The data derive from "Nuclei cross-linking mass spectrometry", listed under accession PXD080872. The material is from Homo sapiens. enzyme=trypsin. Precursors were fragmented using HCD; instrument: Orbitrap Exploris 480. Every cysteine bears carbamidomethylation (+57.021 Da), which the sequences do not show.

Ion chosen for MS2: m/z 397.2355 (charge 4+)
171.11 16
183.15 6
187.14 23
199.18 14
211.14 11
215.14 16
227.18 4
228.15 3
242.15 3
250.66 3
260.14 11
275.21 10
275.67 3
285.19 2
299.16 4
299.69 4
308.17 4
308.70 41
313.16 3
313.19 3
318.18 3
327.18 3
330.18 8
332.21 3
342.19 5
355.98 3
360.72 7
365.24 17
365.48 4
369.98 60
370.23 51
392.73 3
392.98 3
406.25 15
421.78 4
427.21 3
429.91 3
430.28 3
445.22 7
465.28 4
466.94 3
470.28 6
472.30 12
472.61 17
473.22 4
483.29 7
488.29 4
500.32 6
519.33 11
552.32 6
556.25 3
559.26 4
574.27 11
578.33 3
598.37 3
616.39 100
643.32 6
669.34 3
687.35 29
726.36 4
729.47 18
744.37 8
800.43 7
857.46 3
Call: GLKPSCTIIPLMKK
Reliability: 99%
Other possibilities: none
Intensity explained: 63%
Organism: Homo sapiens
Neutral mass: 1584.913 Da
Order not shown by the fragments: G1-L2, P4-S5
Peaks accounted for: y2 = 275.21, y3 = 406.25, y4 = 519.33, y5 = 616.39, y5(2+) = 308.70, y6 = 729.47, y6(2+) = 365.24, y7(2+) = 421.78, y8(2+) = 472.30, y9(2+) = 552.32, y11(3+) = 429.91, y12(3+) = 472.61, b2 = 171.11, b5 = 483.29, b5(2+) = 242.15, b6 = 643.32, b7 = 744.37, b8 = 857.46, b5-H2O = 465.28, b6-H2O(2+) = 313.16, b7-H2O = 726.36, prec-H2O(4+) = 392.73, IP-CO internal = 183.15, TI-CO internal = 187.14, II-CO internal = 199.18, IP internal = 211.14, TI internal = 215.14, II internal = 227.18, MK internal = 260.14, KPS internal = 313.19, PLM internal = 342.19, PLMK internal = 470.28, KPSC internal = 473.22, PSCTI internal = 559.26, prec-H2O(4+) 13C = 392.98